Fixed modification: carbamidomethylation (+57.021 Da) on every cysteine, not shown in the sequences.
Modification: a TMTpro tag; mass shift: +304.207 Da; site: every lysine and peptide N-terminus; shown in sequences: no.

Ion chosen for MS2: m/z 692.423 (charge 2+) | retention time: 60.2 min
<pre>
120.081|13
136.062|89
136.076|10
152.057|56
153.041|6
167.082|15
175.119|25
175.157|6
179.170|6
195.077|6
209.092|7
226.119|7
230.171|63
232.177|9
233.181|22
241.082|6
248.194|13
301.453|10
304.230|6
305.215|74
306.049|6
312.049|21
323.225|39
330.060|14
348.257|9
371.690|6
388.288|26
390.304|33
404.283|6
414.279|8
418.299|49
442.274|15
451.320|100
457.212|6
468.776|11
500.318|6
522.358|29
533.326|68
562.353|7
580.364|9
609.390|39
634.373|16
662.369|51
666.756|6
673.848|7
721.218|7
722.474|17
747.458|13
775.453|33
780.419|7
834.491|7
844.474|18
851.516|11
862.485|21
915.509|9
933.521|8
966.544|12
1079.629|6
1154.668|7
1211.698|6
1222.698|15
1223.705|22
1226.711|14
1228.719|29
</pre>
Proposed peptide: LDELSAK
Estimated confidence: very high
Molecular formula: C49[13C]14H108N10[15N]4O19 | Intensity explained: 47% | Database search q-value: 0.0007
Peaks accounted for:
<pre>
120.081|13 ?
136.062|89 ?
136.076|10 ?
152.057|56 ?
153.041|6 ?
167.082|15 ?
175.119|25 ?
175.157|6 ?
179.170|6 ?
195.077|6 ?
209.092|7 ?
226.119|7 ?
230.171|63 ?
232.177|9 ?
233.181|22 ?
241.082|6 ?
248.194|13 ?
301.453|10 ?
304.230|6 ?
305.215|74 tag ion
306.049|6 ?
312.049|21 ?
323.225|39 ?
330.060|14 ?
348.257|9 ?
371.690|6 ?
388.288|26 ?
390.304|33 a1
404.283|6 ?
414.279|8 ?
418.299|49 b1
442.274|15 ?
451.320|100 y1
457.212|6 ?
468.776|11 ?
500.318|6 ?
522.358|29 y2
533.326|68 b2
562.353|7 ?
580.364|9 ?
609.390|39 y3
634.373|16 a3
662.369|51 b3
666.756|6 ?
673.848|7 ?
721.218|7 ?
722.474|17 y4
747.458|13 a4
775.453|33 b4
780.419|7 ?
834.491|7 y5-NH3
844.474|18 b5-H2O
851.516|11 y5
862.485|21 b5
915.509|9 b6-H2O
933.521|8 b6
966.544|12 y6
1079.629|6 ?
1154.668|7 ?
1211.698|6 ?
1222.698|15 ?
1223.705|22 ?
1226.711|14 ?
1228.719|29 ?
</pre>

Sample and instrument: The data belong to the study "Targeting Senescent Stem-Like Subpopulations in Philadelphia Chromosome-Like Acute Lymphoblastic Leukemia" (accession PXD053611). Origin (species): Mus musculus. The sample: run type: fraction series; material: leukemia cells from xenograft; health: CRLF2-rearranged Ph-like B-cell acute lymphoblastic leukemia; treatment: ruxolitinib in vivo; extract: TiO2 phosphopeptide enrichment; mixed channels: ruxolitinib 0, 3, 7, 28, 56 days in two xenograft models; fraction: 3. Proteins were cut into peptides with trypsin. The instrument in this experiment was Q Exactive HF; ions were fragmented by HCD.